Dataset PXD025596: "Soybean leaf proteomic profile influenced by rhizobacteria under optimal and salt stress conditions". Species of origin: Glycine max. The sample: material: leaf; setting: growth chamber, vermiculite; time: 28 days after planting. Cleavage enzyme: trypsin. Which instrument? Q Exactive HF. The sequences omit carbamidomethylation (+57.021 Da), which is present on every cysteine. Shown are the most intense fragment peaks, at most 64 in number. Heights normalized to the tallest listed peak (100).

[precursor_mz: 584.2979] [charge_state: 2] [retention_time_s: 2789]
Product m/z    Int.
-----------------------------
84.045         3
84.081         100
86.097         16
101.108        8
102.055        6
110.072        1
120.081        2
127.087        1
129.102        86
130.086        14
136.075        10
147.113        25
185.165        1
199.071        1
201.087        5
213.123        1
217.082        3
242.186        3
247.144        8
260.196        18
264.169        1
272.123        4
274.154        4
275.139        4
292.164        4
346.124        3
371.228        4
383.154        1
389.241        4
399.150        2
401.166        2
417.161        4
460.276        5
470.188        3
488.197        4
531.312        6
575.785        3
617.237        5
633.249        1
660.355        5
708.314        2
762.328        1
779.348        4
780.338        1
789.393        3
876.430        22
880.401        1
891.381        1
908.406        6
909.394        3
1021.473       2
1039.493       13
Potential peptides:
1) KYSEEAAELK 0.99
Mods: none
Calculated monoisotopic mass: 1166.5819 Da
Mass error: -0.6 ppm
Matched intensity: 92%
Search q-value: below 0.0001
Neutral mass: 1166.581 Da
Residues whose order the peaks leave open: none
Assignments: 84.05 is Imm-E-18 | 84.08 is Imm-K-17 | 86.10 is Imm-L/I | 101.11 is a1 | 102.06 is Imm-E | 129.10 is y1-18 | 130.09 is y1-17 | 136.08 is Imm-Y | 147.11 is y1 | 199.07 is int SE-18 | 201.09 is int EA | 217.08 is int SE | 242.19 is y2-18 | 260.20 is y2 | 264.17 is a2 | 272.12 is int EAA | 274.15 is b2-18 | 275.14 is b2-17 | 292.16 is b2 | 346.12 is int SEE | 371.23 is y3-18 | 389.24 is y3 | 401.17 is int EEAA | 417.16 is int SEEA | 460.28 is y4 | 531.31 is y5 | 575.79 is prec-17(2+) | 660.36 is y6 | 708.31 is b6 | 762.33 is b7-17 | 779.35 is b7 | 789.39 is y7 | 876.43 is y8 | 880.40 is a8 | 891.38 is b8-17 | 908.41 is b8 | 1021.47 is b9 | 1039.49 is y9